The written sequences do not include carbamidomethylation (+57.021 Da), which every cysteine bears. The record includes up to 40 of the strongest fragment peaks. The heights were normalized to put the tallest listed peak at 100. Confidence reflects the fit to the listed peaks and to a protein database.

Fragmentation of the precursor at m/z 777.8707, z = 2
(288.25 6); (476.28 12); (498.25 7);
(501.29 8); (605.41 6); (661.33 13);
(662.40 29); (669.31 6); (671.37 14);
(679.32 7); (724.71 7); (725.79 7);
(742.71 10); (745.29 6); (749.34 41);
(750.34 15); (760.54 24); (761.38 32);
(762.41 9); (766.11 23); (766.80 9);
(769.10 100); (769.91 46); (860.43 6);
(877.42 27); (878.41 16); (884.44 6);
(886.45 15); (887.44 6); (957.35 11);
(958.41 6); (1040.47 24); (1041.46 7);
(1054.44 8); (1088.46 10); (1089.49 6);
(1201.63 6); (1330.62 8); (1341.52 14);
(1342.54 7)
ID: HSELMASQGIYYR
Certainty: confident, 99%
Mods: none; Formula: C68H103N19O21S; Theoretical neutral mass: 1553.7297 Da; Error: -1.8 ppm; Explained intensity: 34%; Bond coverage: 7 of 12; Residues the ladder does not order: H1-S2, S7-Q8, G9-I10, Y11-R13
Peak labels:
501.29: y3+
669.31: b6+
671.37: y5+
769.10: p-H2O++
884.44: b8+
886.45: y7+
887.44: y7+ isotope
957.35: y8+
958.41: y8+ isotope
1054.44: b10+
1088.46: y9+
1089.49: y9+ isotope
1201.63: y10+
1330.62: y11+

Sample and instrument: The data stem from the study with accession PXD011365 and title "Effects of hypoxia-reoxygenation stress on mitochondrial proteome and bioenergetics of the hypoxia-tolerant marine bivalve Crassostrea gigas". Organism of origin: Magallana gigas. The sample: material: gill mitochondria; extract: phosphoprotein-enriched mitochondrial proteins. The proteins were cleaved with trypsin. Expect fragment mass errors of up to 0.5 m/z.